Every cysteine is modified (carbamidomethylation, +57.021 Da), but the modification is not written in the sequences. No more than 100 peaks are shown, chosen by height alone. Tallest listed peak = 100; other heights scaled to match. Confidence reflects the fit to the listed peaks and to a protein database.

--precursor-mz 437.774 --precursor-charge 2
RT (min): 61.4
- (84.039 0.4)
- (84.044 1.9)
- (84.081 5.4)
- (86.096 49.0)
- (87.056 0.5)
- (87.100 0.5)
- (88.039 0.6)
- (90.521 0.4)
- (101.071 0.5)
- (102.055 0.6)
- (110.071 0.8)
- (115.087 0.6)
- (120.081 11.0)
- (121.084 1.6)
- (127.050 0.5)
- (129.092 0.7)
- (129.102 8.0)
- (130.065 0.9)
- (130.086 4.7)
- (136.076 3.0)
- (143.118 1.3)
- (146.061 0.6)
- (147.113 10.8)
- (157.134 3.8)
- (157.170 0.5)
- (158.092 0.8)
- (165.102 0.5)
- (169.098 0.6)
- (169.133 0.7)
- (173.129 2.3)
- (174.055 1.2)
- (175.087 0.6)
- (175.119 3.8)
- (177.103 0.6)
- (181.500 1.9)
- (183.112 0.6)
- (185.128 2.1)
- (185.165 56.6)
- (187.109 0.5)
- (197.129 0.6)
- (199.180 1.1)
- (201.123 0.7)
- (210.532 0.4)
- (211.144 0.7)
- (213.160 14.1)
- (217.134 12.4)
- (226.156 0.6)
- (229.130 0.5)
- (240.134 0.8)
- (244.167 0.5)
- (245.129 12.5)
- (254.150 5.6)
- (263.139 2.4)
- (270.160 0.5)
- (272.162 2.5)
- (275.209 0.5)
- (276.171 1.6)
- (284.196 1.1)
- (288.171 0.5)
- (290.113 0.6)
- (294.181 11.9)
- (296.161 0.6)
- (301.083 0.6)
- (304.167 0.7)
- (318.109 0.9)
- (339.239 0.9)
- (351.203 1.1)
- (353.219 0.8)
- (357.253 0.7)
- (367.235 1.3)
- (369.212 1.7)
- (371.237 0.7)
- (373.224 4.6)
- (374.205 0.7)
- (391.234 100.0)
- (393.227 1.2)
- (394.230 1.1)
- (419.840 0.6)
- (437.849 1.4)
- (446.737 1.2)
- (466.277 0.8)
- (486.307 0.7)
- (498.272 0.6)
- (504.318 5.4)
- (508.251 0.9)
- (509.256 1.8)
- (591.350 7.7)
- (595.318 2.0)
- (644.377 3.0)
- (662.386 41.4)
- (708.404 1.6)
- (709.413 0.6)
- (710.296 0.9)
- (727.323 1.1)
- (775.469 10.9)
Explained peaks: 391.234 y3, 185.165 a2, 86.096 imm. L/I, 662.386 y6, 213.160 b2, 245.129 internal-PF, 217.134 internal-PF-CO, 294.181 y2, 120.081 imm. F, 775.469 y7, 147.113 y1, 129.102 y1-H2O, 591.350 y5, 254.150 internal-LAS-H2O, 84.081 imm. K-NH3, 504.318 y4, 130.086 y1-NH3, 373.224 y3-H2O, 157.134 internal-LA-CO, 644.377 y6-H2O, 272.162 internal-LAS, 173.129 internal-SI-CO, 185.128 internal-LA, 369.212 internal-ASIP, 276.171 y2-H2O, 121.084 imm. F iso1, 284.196 b3, 353.219 b4-H2O, 374.205 y3-NH3, 201.123 internal-SI, 211.144 internal-IP, 486.307 y4-H2O, 183.112 internal-SI-H2O, 87.100 imm. L/I iso1
Leading candidate: VLASIPFK
Probability: 0.99
Modifications: none
Molecular formula: C43H71N9O10
Theoretical neutral mass: 873.5324 Da
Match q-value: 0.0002
Source protein: Phosphoribosylaminoimidazole-succinocarboxamide synthase, chloroplastic (KIW84_022188, A0A9D4YDR9)
Position in protein: 130-137
Order not fixed by the main ion series: none

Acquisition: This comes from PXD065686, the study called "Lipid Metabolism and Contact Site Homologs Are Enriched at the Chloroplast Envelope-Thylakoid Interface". Sampled organism(s): Lathyrus oleraceus. Sample details: material: chloroplast membrane fraction; extract: sucrose gradient membrane fraction, in-gel tryptic digest. The protease used was trypsin. Acquisition instrument: Orbitrap Eclipse.